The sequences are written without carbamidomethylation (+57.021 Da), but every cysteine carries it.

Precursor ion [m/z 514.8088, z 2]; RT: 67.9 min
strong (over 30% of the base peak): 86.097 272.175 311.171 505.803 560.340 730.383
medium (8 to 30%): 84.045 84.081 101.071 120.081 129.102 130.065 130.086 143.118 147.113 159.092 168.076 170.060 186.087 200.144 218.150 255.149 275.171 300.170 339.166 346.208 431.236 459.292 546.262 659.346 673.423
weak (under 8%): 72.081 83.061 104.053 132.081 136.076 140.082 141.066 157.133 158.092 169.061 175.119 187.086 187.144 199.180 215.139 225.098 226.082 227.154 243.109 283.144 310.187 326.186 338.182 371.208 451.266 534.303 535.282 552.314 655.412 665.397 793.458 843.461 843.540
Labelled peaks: 86.10 [immonium L/I], 560.34 [y6+], 505.80 [p-H2O++], 346.21 [y4+], 129.10 [y1-H2O+], 673.42 [y7+], 275.17 [y3+], 339.17 [b4-NH3+], 84.05 [immonium Q-NH3], 147.11 [y1+], 459.29 [y5+], 84.08 [immonium K-NH3], 101.07 [a1+], 130.09 [y1-NH3+], 168.08 [b2-H2O+], 186.09 [b2+], 218.15 [y2+], 338.18 [b4-H2O+], 169.06 [b2-NH3+], 243.11 [b3+], 215.14 [int. LT], 451.27 [b5-H2O+], 793.46 [b9-H2O+], 665.40 [b7-H2O+], 225.10 [b3-H2O+], 158.09 [a2+], 187.14 [int. LT-CO], 655.41 [y7-H2O+], 552.31 [b6-H2O+], 226.08 [b3-NH3+]
Candidate: QGGLLTLAGAK (prob. 99%)
PTMs: none
Mass error: +0.4 ppm
Intensity explained: 59%
From protein: Dihydropteridine reductase (A0A8C4FEM5)
Neutral mass: 1027.603 Da

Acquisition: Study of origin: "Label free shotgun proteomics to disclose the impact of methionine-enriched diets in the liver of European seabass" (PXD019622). This sample is of Dicentrarchus labrax origin. Digestion of the proteins employed trypsin. For these measurements the instrument was Q Exactive.